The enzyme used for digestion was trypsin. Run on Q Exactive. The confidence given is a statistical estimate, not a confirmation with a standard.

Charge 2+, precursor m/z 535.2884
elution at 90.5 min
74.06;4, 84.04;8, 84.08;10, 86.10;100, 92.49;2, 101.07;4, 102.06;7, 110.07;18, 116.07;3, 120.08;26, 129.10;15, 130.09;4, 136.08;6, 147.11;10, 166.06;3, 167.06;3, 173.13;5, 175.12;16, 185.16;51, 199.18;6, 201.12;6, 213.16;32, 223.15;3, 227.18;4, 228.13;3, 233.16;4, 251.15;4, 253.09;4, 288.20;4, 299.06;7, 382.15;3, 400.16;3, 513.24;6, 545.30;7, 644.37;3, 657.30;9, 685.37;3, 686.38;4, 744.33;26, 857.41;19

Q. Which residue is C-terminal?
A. Arginine [R].

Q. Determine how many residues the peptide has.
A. It contains 9 residues.

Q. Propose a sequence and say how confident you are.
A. VLLSGYFDR (prob. 0.99)

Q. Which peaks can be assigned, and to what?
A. [(86.10, "immonium L/I"), (120.08, "immonium F"), (136.08, "immonium Y"), (173.13, "internal LS-CO"), (175.12, "y1+"), (185.16, "a2+"), (199.18, "internal LL-CO"), (201.12, "internal LS"), (213.16, "b2+"), (227.18, "internal LL"), (657.30, "y5+"), (744.33, "y6+"), (857.41, "y7+")]

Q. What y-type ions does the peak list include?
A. y1, y5, y6 and y7.

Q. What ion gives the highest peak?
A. It is immonium L/I at m/z 86.10: the immonium ion of leucine or isoleucine.